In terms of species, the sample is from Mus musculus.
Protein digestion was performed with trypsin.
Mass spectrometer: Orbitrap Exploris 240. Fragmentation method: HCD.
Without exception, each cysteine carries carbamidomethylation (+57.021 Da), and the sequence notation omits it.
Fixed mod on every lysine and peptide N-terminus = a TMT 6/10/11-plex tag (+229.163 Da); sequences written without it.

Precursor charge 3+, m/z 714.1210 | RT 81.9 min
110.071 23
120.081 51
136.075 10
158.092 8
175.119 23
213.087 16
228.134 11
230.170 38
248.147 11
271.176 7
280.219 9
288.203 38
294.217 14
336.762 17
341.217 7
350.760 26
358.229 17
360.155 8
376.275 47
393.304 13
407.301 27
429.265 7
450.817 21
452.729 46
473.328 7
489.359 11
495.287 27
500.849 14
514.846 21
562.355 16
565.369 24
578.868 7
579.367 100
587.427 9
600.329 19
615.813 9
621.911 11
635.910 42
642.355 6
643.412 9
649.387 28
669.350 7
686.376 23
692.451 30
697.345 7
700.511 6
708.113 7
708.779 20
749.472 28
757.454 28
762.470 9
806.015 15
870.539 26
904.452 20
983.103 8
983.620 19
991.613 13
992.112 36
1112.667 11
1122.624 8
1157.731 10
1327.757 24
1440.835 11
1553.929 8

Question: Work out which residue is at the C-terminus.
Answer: R, arginine.

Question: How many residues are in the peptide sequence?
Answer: Residue count: 14.

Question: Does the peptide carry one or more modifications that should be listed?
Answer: The answer is no.

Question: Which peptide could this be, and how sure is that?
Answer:
1) KIISQEILNLIELR | 99%

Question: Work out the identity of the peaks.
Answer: 175.12 [y1] | 288.20 [y2] | 643.41 [y5] | 757.45 [y6] | 870.54 [y7] | 983.62 [y8] | 1112.67 [y9] | 1327.76 [y11] | 1440.84 [y12] | 1553.93 [y13] | 587.43 [b1] | 294.22 [b1++] | 700.51 [b2] | 350.76 [b2++] | 407.30 [b3++] | 450.82 [b4++] | 514.85 [b5++] | 1157.73 [b6] | 579.37 [b6++] | 635.91 [b7++] | 692.45 [b8++] | 749.47 [b9++] | 806.02 [b10++] | 158.09 [y1-NH3] | 271.18 [y2-NH3] | 708.11 [p-H2O+++] | 228.13 [int(LN)] | 341.22 [int(ILN)] | 230.17 [intact tag]
Probably co-isolated: AGHFFDLPDFLSWK, charge 3, m/z 713.39; its peaks: 358.23 [b2] | 376.28 [y1] | 495.29 [b3] | 562.36 [y2] | 642.36 [b4] | 649.39 [y3] | 762.47 [y4] | 904.45 [b6]